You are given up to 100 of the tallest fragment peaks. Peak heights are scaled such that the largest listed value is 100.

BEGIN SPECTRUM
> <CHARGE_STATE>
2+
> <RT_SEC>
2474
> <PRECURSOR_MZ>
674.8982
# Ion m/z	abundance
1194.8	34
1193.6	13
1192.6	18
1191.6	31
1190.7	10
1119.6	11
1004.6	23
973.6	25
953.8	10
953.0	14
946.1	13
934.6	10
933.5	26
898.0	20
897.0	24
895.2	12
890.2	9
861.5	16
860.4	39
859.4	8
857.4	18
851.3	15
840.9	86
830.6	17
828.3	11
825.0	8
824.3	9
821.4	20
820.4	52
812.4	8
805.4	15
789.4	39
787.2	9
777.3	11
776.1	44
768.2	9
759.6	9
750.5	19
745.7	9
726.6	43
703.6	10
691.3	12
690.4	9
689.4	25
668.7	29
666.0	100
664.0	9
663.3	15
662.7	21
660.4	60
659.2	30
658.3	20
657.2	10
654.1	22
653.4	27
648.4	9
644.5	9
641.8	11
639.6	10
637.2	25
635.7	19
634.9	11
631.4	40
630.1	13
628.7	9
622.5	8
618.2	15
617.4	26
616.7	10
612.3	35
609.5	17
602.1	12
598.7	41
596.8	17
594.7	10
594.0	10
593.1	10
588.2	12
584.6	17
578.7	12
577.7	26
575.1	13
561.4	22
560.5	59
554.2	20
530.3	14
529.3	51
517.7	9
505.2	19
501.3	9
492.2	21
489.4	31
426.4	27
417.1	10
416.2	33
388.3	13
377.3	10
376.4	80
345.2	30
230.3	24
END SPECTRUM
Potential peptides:
  (+229.16)-DAIMEAIK(+229.16) (almost certain, 99%)
PTMs: a TMT 6/10/11-plex tag on the N-terminus and a TMT 6/10/11-plex tag on K8
Theoretical neutral mass: 1347.7838 Da
Precursor mass error: -1.4 ppm
Intensity explained: 37%
Cleavages seen: 7 of 7
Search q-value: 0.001
Source protein: Propionyl-CoA carboxylase alpha chain, mitochondrial (PCCA, P05165)
Position in protein: 125-132
Measured neutral mass: 1347.782 Da
Residues whose order the peaks leave open: none
Assigned peaks: 345.2 -> b1 or y4++, 376.4 -> y1, 377.3 -> y1 M+1, 416.2 -> b2, 417.1 -> b2 M+1, 489.4 -> y2, 501.3 -> a3, 529.3 -> b3, 530.3 -> b3 M+1, 560.5 -> y3, 561.4 -> y3 M+1, 660.4 -> b4, 666.0 -> prec-H2O++, 689.4 -> y4, 690.4 -> y4 M+1, 789.4 -> b5, 820.4 -> y5, 821.4 -> y5 M+1, 860.4 -> b6, 861.5 -> b6 M+1, 933.5 -> y6, 934.6 -> y6 M+1, 973.6 -> b7, 1004.6 -> y7

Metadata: organism=Homo sapiens. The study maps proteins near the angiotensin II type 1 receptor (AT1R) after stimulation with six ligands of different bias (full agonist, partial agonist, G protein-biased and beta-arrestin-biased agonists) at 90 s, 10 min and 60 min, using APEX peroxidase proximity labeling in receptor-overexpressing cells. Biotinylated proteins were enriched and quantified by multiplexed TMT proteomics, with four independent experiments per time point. Experimental condition: material: cells (streptavidin-enriched proximity-labeled proteins); genotype: doxycycline-inducible AT1R-APEX overexpression; extract: biotin-streptavidin enrichment; method: TMT multiplexed labeling, Orbitrap. Enzymatic digestion was performed using trypsin. The data were collected using CID fragmentation. Fragment tolerance: 0.5 m/z.